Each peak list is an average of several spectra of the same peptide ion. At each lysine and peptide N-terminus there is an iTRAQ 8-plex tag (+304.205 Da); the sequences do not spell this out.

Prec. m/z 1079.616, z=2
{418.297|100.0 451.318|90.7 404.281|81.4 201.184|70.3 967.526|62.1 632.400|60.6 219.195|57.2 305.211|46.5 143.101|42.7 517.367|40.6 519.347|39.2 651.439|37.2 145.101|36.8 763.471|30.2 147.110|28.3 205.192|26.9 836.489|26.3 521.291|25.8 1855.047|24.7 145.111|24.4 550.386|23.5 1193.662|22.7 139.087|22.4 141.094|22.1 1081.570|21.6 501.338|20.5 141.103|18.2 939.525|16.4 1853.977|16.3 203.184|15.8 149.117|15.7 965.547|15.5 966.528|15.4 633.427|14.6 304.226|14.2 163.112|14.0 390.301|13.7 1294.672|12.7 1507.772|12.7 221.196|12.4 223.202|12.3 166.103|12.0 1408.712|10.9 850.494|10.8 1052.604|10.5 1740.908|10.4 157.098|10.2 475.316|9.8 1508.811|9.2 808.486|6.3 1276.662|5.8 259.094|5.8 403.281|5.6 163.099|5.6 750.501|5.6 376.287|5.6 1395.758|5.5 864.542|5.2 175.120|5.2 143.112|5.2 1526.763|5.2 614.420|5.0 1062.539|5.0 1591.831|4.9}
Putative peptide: LTLMSDDLTNVTVK
Est. probability: 99%
Other candidates: none close
Modifications: only the fixed ones
Monoisotopic mass: 2157.2176 Da
Explained intensity: 38%
Bond coverage: 12 of 13
Annotated peaks: 418.297 -> b1, 451.318 -> y1, 305.211 -> whole tag, 519.347 -> b2, 651.439 -> y3, 763.471 -> b4, 550.386 -> y2, 1193.662 -> b8, 501.338 -> b2-H2O, 965.547 -> b6, 633.427 -> y3-H2O, 390.301 -> a1, 1294.672 -> b9, 1507.772 -> b11, 1408.712 -> b10, 850.494 -> b5, 1740.908 -> y13, 1508.811 -> y11-H2O, 1276.662 -> b9-H2O, 750.501 -> y4, 1395.758 -> y10, 864.542 -> y5, 1526.763 -> y11, 614.420 -> b3-H2O, 1062.539 -> b7-H2O, 1591.831 -> b12-NH3

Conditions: The material is from Escherichia coli. How were the ions fragmented? By HCD.